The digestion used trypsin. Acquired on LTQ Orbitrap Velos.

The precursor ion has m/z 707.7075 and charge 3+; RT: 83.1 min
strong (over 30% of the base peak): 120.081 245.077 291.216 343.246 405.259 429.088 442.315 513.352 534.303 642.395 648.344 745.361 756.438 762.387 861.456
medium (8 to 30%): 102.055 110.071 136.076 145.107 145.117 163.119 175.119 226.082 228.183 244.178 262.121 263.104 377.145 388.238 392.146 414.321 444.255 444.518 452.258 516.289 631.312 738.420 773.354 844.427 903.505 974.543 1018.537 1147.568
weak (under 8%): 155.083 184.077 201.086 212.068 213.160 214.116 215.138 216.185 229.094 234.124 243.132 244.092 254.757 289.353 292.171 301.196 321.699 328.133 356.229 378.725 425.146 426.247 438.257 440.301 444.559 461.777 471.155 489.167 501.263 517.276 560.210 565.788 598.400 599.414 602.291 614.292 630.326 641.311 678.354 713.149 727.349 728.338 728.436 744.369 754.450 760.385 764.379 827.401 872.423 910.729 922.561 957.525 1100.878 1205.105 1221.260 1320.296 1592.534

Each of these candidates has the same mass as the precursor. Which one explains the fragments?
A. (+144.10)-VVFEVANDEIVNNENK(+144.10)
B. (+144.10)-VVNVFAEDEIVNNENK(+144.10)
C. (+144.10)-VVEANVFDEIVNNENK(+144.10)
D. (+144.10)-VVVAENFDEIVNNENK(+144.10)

(+144.10)-VVVAENFDEIVNNENK(+144.10), labeled D. b and y ion matches: 12 for A, 12 for B, 13 for C and 16 for D.

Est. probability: 0.99
Matched peaks:
mz,ion
762.387,y5
442.315,b3
756.438,b6
513.352,b4
120.081,Imm-F
642.395,b5
405.259,y2
291.216,y1
861.456,y6
343.246,b2
648.344,y4
745.361,y5-NH3
245.077,int(DE)
534.303,y3
844.427,y6-NH3
903.505,b7
263.104,int(FD)
516.289,y3-H2O
1018.537,b8
414.321,a3
1147.568,b9
244.178,b1
102.055,Imm-E
377.145,int(NFD)
392.146,int(FDE)
974.543,y7
631.312,y4-NH3
262.121,int(NF)
226.082,int(EN-H2O)
738.420,b6-H2O
244.092,int(EN)
215.138,int(EI-CO)
243.132,int(EI)
229.094,int(NN)
517.276,y3-NH3
213.160,int(IV)
216.185,a1
234.124,int(NF-CO)
201.086,int(AE)